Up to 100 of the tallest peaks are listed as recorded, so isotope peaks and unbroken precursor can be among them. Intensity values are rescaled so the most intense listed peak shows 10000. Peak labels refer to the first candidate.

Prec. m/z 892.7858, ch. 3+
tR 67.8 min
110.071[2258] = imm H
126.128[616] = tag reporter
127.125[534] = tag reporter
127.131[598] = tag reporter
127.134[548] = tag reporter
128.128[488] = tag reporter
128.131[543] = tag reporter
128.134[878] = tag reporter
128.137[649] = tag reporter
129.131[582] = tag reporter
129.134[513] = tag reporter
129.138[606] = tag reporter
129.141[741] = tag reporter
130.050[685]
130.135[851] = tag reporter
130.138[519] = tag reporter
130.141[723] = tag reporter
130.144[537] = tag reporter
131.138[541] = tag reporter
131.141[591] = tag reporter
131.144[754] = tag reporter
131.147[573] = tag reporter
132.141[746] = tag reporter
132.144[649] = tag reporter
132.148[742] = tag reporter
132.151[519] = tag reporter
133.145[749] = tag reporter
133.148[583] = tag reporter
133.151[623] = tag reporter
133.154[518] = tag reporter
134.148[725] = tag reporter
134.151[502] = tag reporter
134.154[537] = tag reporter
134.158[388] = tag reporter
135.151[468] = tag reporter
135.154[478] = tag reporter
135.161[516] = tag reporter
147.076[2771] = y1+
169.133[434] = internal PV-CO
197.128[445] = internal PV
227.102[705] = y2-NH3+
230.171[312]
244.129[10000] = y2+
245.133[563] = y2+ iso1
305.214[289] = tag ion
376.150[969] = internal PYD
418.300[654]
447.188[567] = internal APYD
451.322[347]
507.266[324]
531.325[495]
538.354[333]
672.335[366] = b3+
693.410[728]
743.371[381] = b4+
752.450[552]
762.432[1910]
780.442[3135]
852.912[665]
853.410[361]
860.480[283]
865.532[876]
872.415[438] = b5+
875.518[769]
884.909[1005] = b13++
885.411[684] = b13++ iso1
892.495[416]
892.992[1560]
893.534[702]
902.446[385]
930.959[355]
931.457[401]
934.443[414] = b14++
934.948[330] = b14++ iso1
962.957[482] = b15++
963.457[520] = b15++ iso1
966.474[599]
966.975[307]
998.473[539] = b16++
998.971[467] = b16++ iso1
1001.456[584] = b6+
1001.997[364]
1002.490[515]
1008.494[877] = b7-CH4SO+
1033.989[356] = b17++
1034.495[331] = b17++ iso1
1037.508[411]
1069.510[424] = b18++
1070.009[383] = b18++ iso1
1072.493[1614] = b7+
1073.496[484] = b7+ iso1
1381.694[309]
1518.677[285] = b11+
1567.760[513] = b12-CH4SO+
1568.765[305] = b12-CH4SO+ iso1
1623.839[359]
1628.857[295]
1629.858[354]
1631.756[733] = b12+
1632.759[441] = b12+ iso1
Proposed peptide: [TMTpro]-M[Oxidation]GYAEEAPYDAIHVGAAAPVVPQ (99%)
Theoretical neutral mass: 2675.3226 Da; Precursor error: +4.8 ppm; Share of listed intensity explained: 73%; Backbone bonds with an ion: 15 of 22; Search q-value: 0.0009; Protein: Protein-L-isoaspartate(D-aspartate) O-methyltransferase (PCMT1, P22061); Protein positions: 145-167; Residues whose order the peaks leave open: M1-Y3, P8-A11, P19-V21

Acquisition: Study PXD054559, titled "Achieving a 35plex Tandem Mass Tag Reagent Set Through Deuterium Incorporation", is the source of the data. The sample derives from Homo sapiens. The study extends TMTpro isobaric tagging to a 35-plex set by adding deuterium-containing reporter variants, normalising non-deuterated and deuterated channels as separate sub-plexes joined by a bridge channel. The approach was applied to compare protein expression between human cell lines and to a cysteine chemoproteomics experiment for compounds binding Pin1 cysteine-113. Recorded for this sample: material: cells. For digestion, trypsin was used. Method used for fragmentation: HCD.